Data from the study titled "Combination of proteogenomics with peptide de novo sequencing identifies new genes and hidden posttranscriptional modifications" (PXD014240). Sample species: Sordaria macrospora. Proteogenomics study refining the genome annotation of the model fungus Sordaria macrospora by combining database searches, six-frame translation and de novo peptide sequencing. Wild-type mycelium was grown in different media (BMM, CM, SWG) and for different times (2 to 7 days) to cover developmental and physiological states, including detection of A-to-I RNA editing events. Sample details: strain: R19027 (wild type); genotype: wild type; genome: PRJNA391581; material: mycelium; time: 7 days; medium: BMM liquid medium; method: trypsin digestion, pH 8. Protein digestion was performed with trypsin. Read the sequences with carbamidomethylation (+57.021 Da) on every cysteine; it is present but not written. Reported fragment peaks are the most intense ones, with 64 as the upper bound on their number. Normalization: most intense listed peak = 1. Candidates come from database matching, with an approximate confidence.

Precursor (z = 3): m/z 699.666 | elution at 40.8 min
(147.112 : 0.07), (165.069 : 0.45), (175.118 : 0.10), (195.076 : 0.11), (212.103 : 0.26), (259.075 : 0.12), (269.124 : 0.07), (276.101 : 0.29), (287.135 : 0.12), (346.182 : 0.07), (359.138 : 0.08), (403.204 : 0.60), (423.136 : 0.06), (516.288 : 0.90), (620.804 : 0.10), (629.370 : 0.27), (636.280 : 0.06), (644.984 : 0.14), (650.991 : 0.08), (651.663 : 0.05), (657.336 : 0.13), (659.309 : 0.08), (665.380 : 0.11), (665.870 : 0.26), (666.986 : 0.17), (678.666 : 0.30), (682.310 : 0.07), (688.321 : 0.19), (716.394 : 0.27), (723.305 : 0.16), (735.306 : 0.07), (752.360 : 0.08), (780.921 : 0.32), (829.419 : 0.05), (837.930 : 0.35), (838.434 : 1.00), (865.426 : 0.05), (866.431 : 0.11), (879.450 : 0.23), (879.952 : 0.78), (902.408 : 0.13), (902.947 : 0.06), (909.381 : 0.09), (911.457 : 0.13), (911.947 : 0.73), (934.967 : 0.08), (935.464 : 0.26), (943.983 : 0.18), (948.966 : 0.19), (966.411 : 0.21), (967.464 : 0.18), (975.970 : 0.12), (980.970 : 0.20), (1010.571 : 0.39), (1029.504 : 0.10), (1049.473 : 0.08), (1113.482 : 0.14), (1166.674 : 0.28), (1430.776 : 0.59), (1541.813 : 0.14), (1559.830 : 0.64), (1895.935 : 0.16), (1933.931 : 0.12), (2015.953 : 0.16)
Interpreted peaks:
| m/z | ion |
|---|---|
| 175.12 | y1 |
| 212.10 | b2-CH4SO |
| 259.08 | b2-NH3 |
| 269.12 | internal PGN |
| 276.10 | b2 |
| 346.18 | y4 |
| 359.14 | b3-CH4SO |
| 403.20 | y5 |
| 423.14 | b3 |
| 516.29 | y6 |
| 629.37 | y7 |
| 829.42 | y16-NH3++ |
| 837.93 | y16++ |
| 1010.57 | y11 |
| 1166.67 | y12 |
| 1430.78 | y14 |
| 1541.81 | y15-H2O |
| 1559.83 | y15 |
Matches: {"M[Oxidation]QM[Oxidation]DETYRPGNLIIGGGGR": "99%"}
Modifications: oxidation on M1 and oxidation on M3
Theoretical neutral mass: 2095.9779 Da
Bonds covered: 11 of 18
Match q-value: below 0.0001
Observed mass: 2095.976 Da
Order not fixed by the main ion series: M1-Q2, T6-Y7, P9-L12